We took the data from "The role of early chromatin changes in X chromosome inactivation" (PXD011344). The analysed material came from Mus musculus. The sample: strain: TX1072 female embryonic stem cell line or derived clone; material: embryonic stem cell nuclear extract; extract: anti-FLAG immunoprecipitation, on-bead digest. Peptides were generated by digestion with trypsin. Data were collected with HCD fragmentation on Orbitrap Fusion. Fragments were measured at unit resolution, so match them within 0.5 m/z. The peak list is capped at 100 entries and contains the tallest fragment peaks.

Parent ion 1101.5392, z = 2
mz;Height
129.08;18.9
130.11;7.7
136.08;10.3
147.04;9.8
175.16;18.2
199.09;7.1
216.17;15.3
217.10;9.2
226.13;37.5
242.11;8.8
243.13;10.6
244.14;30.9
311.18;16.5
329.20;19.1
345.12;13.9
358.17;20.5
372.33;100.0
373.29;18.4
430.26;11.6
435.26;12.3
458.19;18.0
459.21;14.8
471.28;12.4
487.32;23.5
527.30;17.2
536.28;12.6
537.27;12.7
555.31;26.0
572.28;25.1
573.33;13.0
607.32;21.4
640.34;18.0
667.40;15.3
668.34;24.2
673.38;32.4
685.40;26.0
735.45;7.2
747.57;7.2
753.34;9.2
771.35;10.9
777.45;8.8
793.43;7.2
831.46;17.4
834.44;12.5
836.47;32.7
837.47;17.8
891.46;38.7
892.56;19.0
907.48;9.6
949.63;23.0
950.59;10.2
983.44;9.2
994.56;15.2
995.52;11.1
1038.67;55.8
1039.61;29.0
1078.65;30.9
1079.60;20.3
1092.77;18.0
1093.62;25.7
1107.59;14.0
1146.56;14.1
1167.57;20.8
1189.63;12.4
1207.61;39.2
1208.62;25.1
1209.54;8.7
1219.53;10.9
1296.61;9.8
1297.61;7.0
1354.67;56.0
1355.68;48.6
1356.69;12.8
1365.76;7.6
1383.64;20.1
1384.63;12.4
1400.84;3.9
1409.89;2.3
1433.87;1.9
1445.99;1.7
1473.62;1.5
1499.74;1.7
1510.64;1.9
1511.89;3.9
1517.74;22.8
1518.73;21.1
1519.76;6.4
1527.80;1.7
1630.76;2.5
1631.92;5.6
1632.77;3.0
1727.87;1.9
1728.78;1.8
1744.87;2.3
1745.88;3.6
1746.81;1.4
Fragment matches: 147.04: y1 +K | 372.33: y3 +PK | 487.32: y4 +D | 673.38: y6 +AD | 836.47: y7 +Y | 949.63: y8 +L | 1078.65: y9 +E | 1207.61: y10 +E | 1354.67: y11 +F | 1517.74: y12 +Y | 1630.76: y13 +L | 1744.87: y14 +N | 994.56: y16++ +NE | 329.20: b3 +LTN | 458.19: b4 +E | 572.28: b5 +N | 685.40: b6 +L | 995.52: b8 +YF | 129.08: y1-H2O | 1189.63: y10-H2O | 1499.74: y12-H2O | 1727.87: y14-NH3 | 311.18: b3-H2O | 555.31: b5-NH3 | 667.40: b6-H2O | 668.34: b6-NH3 | 831.46: b7-NH3 | 1107.59: b9-NH3 | 1511.89: b12-H2O | 430.26: a4 | 1092.77: precursor-H2O++ | 136.08: imm(Y) | 373.29: y3 isotope | 837.47: y7 isotope | 950.59: y8 isotope | 1079.60: y9 isotope | 1208.62: y10 isotope | 1355.68: y11 isotope | 1518.73: y12 isotope | 1728.78: y14-NH3 isotope
Proposed sequence: LTNENLYFEELYADDPKK (confidence 99%)
Elemental formula: C100H148N22O34; Matched intensity: 54%